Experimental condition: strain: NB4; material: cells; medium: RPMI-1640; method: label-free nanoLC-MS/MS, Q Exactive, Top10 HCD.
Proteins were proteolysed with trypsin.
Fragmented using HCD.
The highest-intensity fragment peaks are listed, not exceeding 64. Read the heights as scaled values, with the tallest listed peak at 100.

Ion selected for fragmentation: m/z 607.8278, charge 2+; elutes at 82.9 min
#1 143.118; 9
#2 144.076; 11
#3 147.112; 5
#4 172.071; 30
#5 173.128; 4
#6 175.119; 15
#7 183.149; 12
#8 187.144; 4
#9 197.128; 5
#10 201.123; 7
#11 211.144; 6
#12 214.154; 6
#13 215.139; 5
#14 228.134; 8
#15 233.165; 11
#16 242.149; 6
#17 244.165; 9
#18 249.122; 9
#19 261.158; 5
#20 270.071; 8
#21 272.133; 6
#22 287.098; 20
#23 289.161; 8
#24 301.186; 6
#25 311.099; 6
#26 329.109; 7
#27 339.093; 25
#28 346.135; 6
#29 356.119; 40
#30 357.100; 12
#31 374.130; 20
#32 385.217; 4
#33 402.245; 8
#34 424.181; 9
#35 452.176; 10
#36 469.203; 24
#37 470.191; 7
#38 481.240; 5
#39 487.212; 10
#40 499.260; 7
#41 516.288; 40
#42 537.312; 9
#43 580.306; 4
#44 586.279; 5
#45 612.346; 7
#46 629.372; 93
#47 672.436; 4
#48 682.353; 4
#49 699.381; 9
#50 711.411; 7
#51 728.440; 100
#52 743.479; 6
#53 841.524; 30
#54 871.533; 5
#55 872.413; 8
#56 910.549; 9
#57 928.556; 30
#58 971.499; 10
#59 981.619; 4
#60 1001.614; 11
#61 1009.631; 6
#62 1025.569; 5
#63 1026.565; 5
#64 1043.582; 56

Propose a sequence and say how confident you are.
(carb)-QDSLVINLNR
Estimated probability: 0.99

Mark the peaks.
175.119 -> y1; 289.161 -> y2; 402.245 -> y3; 516.288 -> y4; 629.372 -> y5; 728.440 -> y6; 841.524 -> y7; 928.556 -> y8; 1043.582 -> y9; 172.071 -> b1; 287.098 -> b2; 374.130 -> b3; 487.212 -> b4; 586.279 -> b5; 272.133 -> y2-NH3; 385.217 -> y3-NH3; 499.260 -> y4-NH3; 612.346 -> y5-NH3; 711.411 -> y6-NH3; 910.549 -> y8-H2O; 1025.569 -> y9-H2O; 1026.565 -> y9-NH3; 270.071 -> b2-NH3; 356.119 -> b3-H2O; 357.100 -> b3-NH3; 469.203 -> b4-H2O; 470.191 -> b4-NH3; 144.076 -> a1; 346.135 -> a3; 173.128 -> SL-CO internal; 201.123 -> SL internal; 228.134 -> IN internal

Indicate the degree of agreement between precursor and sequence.
The m/z calculates to 607.8280, so the error is -0.4 ppm.

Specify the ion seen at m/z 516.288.
At m/z 516.288 the ion is y4, which denotes the last 4 residues (NLNR), charge 1+.

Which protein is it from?
FACT complex subunit SPT16 (SUPT16H, Q9Y5B9), residues 648 to 657.

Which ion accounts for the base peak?
Ion: y6. m/z: 728.440. Corresponds to the last 6 residues (VINLNR), charge 1+.